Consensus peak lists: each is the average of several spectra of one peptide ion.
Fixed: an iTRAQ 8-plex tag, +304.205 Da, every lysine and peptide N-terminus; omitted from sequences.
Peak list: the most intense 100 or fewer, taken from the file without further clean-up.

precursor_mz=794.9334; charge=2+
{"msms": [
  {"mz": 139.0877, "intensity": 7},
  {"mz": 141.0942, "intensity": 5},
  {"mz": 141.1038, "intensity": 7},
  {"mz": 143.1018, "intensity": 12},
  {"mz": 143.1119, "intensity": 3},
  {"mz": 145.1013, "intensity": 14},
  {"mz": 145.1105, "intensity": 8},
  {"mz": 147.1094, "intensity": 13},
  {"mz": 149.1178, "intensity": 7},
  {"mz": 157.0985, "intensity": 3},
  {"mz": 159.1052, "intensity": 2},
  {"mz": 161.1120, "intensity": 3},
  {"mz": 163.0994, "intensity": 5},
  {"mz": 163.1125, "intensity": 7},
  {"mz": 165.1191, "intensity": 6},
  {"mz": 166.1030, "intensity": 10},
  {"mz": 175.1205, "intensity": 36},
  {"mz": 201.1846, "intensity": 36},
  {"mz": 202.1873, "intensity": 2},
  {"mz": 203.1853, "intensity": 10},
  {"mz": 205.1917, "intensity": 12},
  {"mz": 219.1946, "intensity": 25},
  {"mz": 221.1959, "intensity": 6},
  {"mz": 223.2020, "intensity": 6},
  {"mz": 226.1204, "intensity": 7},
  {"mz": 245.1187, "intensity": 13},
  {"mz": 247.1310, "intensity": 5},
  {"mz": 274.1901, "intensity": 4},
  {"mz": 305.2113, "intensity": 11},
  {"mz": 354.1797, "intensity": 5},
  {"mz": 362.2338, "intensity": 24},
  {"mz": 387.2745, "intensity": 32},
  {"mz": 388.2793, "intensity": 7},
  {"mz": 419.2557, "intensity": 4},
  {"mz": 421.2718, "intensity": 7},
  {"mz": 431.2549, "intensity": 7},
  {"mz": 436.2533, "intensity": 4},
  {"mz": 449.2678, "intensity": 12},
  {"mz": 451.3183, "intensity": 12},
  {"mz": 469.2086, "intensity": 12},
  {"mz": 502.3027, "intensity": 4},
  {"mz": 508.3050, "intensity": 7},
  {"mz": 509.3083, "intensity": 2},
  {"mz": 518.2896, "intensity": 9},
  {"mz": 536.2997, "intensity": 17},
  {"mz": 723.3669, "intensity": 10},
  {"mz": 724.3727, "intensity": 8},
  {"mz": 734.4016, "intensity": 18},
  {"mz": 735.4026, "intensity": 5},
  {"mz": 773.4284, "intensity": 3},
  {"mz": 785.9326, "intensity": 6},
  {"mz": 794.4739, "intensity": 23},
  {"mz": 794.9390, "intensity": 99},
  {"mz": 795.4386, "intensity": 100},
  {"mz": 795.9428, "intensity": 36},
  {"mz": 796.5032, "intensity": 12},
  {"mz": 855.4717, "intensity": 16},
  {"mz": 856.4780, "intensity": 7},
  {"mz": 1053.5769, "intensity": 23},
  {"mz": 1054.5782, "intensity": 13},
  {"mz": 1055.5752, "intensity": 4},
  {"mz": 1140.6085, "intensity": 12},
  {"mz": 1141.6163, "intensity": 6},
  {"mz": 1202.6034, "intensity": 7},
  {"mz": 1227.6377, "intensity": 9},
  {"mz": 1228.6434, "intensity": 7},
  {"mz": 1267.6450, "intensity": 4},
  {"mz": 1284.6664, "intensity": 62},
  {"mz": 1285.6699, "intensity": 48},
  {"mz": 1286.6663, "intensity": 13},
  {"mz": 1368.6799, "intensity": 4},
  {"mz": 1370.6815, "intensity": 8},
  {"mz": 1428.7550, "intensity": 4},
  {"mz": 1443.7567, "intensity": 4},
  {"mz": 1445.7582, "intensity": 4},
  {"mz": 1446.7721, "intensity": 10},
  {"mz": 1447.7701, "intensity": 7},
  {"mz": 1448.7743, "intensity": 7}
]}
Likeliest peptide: GSSPTPQQDLVR - 99%
Modifications: only the fixed ones
Monoisotopic mass: 1587.8523 Da
Share of listed intensity explained: 54%
Bonds covered: 8 of 11
Peak identities: prec^2 13C = 795.4386, prec^2 = 794.9390, y(1) = 175.1205, prec^2 13C2 = 795.9428, y(3) = 387.2745, b(1) = 362.2338, y(9) = 1053.5769, b(5) = 734.4016, b(3) = 536.2997, y(7) = 855.4717, y(9) 13C = 1054.5782, b(2) = 449.2678, y(10) = 1140.6085, int(PQQD) = 469.2086, whole tag = 305.2113, y(11) = 1227.6377, b(3)-H2O = 518.2896, a(3) = 508.3050, y(3) 13C = 388.2793, b(2)-H2O = 431.2549, y(7) 13C = 856.4780, b(9) = 1202.6034, y(11) 13C = 1228.6434, a(2) = 421.2718, y(10) 13C = 1141.6163, prec-H2O^2 = 785.9326, int(PQQ) = 354.1797, b(5) 13C = 735.4026, y(2) = 274.1901, y(9) 13C2 = 1055.5752, y(4) = 502.3027, a(3) 13C = 509.3083

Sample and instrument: The analysed material came from Escherichia coli. Acquired with HCD fragmentation.